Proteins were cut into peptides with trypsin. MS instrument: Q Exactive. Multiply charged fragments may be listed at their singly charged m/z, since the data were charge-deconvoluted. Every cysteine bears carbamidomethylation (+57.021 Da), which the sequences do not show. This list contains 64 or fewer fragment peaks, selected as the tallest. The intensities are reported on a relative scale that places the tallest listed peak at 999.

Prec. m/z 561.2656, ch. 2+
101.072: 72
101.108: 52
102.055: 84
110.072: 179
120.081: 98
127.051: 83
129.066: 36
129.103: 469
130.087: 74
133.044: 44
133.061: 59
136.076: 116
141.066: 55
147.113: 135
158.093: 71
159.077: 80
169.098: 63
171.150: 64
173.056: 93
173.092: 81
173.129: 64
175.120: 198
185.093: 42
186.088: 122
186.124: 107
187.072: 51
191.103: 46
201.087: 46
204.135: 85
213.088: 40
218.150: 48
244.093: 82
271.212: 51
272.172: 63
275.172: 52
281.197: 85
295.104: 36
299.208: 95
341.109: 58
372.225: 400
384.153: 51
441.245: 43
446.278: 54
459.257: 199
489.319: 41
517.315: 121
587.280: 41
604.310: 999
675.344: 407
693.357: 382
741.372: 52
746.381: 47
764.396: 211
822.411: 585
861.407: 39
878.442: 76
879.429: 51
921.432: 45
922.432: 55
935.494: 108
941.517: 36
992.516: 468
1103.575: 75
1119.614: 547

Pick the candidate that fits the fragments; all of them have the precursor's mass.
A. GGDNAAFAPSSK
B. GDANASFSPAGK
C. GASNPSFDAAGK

B, peptide GDANASFSPAGK. How many b and y ions does each candidate match? 1 for A, 10 for B and 4 for C.

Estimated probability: 0.99
Fragment matches:
  147.113 y1 +K
  204.135 y2 +G
  275.172 y3 +A
  372.225 y4 +P
  459.257 y5 +S
  693.357 y7 +SF
  764.396 y8 +A
  878.442 y9 +N
  173.056 b2 +GD
  244.093 b3 +A
  129.103 y1-18
  130.087 y1-17
  186.124 y2-18
  441.245 y5-18
  675.344 y7-18
  746.381 y8-18
  861.407 y9-17
  341.109 b4-17
  101.108 Imm-K
  120.081 Imm-F